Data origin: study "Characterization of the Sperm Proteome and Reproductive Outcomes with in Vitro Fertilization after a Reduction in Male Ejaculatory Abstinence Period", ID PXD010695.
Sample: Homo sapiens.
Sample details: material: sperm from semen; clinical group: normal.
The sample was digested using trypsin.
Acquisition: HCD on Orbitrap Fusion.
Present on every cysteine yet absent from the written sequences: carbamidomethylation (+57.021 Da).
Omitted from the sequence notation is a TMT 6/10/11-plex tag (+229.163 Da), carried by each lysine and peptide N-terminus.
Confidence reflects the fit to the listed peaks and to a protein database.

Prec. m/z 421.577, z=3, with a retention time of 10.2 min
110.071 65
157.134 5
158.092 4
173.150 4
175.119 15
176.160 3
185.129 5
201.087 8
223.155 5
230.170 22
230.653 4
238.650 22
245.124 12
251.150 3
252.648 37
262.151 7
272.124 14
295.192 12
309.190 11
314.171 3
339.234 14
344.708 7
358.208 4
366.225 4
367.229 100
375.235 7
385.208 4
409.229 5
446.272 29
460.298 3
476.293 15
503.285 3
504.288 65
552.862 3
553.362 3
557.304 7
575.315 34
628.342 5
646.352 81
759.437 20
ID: HHLAEAISR (prob. 99%)
Chemical formula: C52[13C]4H92N17[15N]O15
Intensity explained: 91%
From protein: Outer dynein arm-docking complex subunit 2 (ODAD2, Q5T2S8)
Residues: 940-948
Protein's organism: Homo sapiens
Fragment matches:
110.071 65 imm. H
157.134 5 int(LA-CO)
158.092 4 y1-NH3
173.150 4 n/a
175.119 15 y1
176.160 3 n/a
185.129 5 int(LA)
201.087 8 int(AE)
223.155 5 int(HL-CO)
230.170 22 whole tag
230.653 4 n/a
238.650 22 n/a
245.124 12 y2-NH3
251.150 3 int(HL)
252.648 37 b2²⁺
262.151 7 y2
272.124 14 int(AEA)
295.192 12 n/a
309.190 11 b3²⁺
314.171 3 int(LAE)
339.234 14 a1
344.708 7 b4²⁺
358.208 4 y3-NH3
366.225 4 n/a
367.229 100 b1
375.235 7 y3
385.208 4 int(LAEA)
409.229 5 b5²⁺
446.272 29 y4
460.298 3 n/a
476.293 15 a2
503.285 3 n/a
504.288 65 b2
552.862 3 n/a
553.362 3 n/a
557.304 7 y5-H2O
575.315 34 y5
628.342 5 y6-H2O
646.352 81 y6
759.437 20 y7